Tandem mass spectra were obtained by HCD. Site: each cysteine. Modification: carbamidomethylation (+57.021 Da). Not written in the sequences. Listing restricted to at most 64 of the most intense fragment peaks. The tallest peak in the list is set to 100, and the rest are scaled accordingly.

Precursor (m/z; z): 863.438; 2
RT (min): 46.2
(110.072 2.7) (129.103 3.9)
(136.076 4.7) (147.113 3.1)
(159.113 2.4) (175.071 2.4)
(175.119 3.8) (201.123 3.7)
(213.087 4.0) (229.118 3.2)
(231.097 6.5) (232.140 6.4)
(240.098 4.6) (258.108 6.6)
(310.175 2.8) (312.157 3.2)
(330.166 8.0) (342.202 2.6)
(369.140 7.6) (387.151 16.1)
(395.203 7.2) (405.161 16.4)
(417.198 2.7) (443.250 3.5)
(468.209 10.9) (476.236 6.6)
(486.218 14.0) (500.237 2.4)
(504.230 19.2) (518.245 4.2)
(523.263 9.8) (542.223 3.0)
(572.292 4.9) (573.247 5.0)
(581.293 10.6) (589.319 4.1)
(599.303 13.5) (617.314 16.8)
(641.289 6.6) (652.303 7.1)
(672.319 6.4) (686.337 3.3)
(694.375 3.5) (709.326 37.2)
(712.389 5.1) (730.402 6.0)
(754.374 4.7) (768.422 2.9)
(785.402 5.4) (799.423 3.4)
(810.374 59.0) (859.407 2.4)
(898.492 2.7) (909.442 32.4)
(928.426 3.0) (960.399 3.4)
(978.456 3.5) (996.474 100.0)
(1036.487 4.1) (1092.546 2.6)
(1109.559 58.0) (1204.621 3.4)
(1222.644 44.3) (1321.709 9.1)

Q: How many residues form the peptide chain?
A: Residues: 16.

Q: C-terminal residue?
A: Arginine, symbol R.

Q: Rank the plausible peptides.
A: SSTEVLLSVTGEQYGR (0.99)

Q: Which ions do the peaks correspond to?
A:
y1 175.119
y2 232.140
y3 395.203
y4 523.263
y5 652.303
y6 709.326
y7 810.374
y8 909.442
y9 996.474
y10 1109.559
y11 1222.644
y12 1321.709
b2 175.071
b4 405.161
b5 504.230
b6 617.314
b7 730.402
y9-H2O 978.456
y11-H2O 1204.621
b3-H2O 258.108
b4-H2O 387.151
b5-H2O 486.218
b6-H2O 599.303
b7-H2O 712.389
b8-H2O 799.423
b9-H2O 898.492
a5 476.236
a6 589.319
int. LS 201.123
int. TE-H2O 213.087
int. EV 229.118
int. TE 231.097
int. TEV-H2O 312.157
int. TEV 330.166
int. EVL 342.202
int. STEV 417.198
int. TEVL 443.250
Imm-Y 136.076

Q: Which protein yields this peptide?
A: Stromal cell-derived factor 2 (SDF2, Q99470), residues 153 to 168.

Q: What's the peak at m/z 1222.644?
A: Peak at m/z 1222.644, assigned y11: the last 11 residues (LLSVTGEQYGR), charge 1+.

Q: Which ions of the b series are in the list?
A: b2, b4, b5, b6 and b7.